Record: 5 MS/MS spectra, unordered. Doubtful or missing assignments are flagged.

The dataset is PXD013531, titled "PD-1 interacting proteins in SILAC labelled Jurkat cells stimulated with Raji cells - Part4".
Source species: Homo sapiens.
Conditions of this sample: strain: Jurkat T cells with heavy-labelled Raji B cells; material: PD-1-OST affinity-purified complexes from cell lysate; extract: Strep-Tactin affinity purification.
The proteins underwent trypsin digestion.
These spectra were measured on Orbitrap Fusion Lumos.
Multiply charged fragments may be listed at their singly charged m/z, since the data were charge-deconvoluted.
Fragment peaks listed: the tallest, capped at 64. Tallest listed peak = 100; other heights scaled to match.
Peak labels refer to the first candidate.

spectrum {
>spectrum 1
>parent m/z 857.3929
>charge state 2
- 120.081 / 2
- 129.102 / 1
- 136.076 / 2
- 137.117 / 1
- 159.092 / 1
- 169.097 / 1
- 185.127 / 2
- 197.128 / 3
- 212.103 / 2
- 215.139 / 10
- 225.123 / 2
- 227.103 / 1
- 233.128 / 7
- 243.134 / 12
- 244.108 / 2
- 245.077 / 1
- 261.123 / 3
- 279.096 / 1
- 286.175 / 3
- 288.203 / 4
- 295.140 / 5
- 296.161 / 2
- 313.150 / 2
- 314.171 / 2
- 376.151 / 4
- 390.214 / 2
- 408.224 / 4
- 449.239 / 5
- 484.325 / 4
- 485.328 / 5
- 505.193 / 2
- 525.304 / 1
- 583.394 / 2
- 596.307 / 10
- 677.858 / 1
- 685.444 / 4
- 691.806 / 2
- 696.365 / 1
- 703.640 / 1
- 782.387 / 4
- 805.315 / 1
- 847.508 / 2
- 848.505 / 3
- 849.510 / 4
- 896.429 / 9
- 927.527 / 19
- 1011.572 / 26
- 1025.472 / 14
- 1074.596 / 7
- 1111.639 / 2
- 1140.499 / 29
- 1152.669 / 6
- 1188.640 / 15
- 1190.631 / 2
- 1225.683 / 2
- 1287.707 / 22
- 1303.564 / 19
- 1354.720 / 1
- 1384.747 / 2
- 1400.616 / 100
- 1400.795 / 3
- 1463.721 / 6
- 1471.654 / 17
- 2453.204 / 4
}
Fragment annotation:
ion	m/z
y1	185.13
y2	286.18
y3	449.24
y4	596.31
y5	782.39
y6	896.43
y7	1025.47
y8	1140.50
y9	1303.56
y10	1400.62
y11	1471.65
b2	243.13
b3	314.17
y10-H2O^2	691.81
b2-H2O	225.12
b3-H2O	296.16
a2	215.14
int. AP	169.10
int. PY-CO	233.13
int. DE	245.08
int. PY	261.12
int. YD	279.10
int. PYD	376.15
int. PYDE	505.19
int. PYDENW	805.32
immonium F	120.08
immonium Y	136.08
immonium W	159.09
Matches:
  ELAPYDENWFYTR[Label:13C(6)15N(4)], 0.99
Source protein: Small ribosomal subunit protein eS19 (RPS19, P39019)

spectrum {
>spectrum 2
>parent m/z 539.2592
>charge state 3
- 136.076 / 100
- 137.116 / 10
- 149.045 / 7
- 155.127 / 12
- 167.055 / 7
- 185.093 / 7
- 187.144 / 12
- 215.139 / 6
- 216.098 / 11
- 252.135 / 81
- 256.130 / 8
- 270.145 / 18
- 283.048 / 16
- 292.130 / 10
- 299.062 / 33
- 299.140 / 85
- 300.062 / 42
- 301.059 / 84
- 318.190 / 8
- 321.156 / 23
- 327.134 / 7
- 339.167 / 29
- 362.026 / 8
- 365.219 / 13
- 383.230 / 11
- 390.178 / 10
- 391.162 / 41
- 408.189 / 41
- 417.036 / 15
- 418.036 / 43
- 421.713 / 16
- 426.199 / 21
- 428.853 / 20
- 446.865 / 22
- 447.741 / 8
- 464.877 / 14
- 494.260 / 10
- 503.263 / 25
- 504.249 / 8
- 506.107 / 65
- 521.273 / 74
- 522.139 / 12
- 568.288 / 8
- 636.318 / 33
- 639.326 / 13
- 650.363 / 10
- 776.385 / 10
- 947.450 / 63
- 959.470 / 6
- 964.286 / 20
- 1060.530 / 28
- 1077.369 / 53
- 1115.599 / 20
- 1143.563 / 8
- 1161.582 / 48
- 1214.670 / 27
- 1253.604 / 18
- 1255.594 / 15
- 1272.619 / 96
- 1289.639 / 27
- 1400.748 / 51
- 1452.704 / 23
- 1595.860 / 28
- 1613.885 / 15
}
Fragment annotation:
ion	m/z
y1	155.13
y2	318.19
y4	568.29
y5	639.33
y6	776.39
y8	947.45
y9	1060.53
y10	1161.58
y11	1289.64
y12	1452.70
b2	327.13
y1-H2O	137.12
y10-H2O	1143.56
y11-NH3	1272.62
y11-H2O^2	636.32
a2	299.14
immonium Y	136.08
Matches:
  YYQTIGNHASYYK[Label:13C(6)15N(2)], 0.99
Source protein: 26S proteasome non-ATPase regulatory subunit 13 (PSMD13, Q9UNM6)

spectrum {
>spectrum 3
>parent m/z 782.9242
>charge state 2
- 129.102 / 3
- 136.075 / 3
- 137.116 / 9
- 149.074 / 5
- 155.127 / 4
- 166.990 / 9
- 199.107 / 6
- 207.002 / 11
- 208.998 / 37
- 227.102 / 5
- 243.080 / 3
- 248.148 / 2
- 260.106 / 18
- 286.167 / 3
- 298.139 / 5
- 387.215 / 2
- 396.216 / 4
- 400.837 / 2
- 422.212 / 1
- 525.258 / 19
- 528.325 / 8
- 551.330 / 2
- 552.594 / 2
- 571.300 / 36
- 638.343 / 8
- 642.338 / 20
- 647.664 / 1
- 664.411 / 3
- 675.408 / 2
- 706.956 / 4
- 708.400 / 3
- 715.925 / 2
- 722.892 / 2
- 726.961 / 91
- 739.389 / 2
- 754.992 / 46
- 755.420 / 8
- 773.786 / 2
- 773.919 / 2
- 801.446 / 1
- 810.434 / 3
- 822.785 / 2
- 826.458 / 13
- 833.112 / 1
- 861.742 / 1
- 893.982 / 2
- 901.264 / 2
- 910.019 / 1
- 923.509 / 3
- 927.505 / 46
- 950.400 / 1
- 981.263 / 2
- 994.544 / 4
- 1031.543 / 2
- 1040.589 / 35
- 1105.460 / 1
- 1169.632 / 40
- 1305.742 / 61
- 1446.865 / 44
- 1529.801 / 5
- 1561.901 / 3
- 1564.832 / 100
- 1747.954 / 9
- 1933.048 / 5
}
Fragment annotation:
ion	m/z
y1	155.13
y2	286.17
y3	387.22
y5	571.30
y6	642.34
y7	755.42
y8	826.46
y9	927.51
y10	1040.59
y11	1169.63
y12	1305.74
b2	260.11
b3	396.22
b4	525.26
b5	638.34
b6	739.39
b7	810.43
b8	923.51
b9	994.54
y1-H2O	137.12
y13-H2O^2	708.40
b2-NH3	243.08
precursor-H2O^2	773.92
precursor	1564.83
Matches:
  MQK[Label:13C(6)15N(2)]EITALAPSTMK[Label:13C(6)15N(2)], 0.99

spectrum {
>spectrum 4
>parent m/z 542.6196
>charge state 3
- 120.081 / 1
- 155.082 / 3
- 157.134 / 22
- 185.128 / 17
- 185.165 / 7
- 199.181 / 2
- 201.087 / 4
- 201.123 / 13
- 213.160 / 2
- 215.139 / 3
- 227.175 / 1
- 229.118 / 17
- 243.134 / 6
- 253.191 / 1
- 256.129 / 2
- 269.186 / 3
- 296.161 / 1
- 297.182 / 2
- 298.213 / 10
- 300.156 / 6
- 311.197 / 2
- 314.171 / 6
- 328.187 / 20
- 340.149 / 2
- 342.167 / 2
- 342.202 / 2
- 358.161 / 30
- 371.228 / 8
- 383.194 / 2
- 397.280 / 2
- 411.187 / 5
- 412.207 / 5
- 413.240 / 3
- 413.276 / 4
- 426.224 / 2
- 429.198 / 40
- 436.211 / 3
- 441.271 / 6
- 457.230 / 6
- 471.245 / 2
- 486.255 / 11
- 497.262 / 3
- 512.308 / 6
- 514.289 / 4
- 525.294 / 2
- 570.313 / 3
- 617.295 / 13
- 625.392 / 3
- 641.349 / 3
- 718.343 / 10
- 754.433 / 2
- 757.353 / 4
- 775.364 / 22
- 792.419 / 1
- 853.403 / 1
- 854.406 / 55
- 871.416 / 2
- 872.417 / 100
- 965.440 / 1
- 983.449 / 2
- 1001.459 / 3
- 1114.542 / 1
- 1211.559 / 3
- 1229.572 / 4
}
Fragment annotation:
ion	m/z
y3	371.23
y4	486.26
y5	617.30
y6	718.34
y7	775.36
y8	872.42
y9	1001.46
y10	1114.54
y11	1229.57
b2	185.13
b3	298.21
b4	397.28
b5	512.31
b6	625.39
b7	754.43
y7-H2O	757.35
y8-H2O	854.41
y9-H2O	983.45
y11-H2O	1211.56
a2	157.13
int. PG	155.08
int. LV-CO	185.17
int. IL-CO	199.18
int. DL-CO	201.12
int. LV	213.16
int. LE-CO	215.14
int. IL	227.18
int. DL	229.12
int. LE	243.13
int. PGT	256.13
int. LVD	328.19
int. DLE-H2O	340.15
int. DLE	358.16
int. ILVD	441.27
int. VDLE	457.23
Matches:
  AILVDLEPGTMDSVR[Label:13C(6)15N(4)], 0.99

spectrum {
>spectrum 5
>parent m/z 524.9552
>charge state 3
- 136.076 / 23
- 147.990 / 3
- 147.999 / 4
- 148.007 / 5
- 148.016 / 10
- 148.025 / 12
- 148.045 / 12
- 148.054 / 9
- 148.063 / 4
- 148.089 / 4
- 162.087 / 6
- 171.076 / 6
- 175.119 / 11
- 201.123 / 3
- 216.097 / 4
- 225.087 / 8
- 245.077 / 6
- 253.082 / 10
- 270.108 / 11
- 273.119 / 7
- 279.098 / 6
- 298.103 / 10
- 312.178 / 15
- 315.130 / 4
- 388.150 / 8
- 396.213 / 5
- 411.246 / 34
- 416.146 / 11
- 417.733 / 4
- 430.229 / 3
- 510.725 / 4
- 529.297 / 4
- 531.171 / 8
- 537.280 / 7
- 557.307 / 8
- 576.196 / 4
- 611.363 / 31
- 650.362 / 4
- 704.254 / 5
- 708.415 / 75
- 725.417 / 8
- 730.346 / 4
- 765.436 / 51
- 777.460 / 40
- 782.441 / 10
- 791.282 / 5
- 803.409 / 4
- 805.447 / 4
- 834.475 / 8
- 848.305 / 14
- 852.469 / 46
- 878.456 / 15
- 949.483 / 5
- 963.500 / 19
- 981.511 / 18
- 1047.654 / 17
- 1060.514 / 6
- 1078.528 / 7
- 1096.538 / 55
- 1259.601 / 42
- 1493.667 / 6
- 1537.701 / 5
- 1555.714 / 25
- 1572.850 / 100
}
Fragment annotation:
ion	m/z
y4	430.23
y5	529.30
y7	725.42
y8	782.44
b4	557.31
b6^2	396.21
precursor	1572.85
immonium Y	136.08
Matches:
  R[Label:13C(6)15N(4)]YNIPHGPVVGSTR[Label:13C(6)15N(4)], 0.60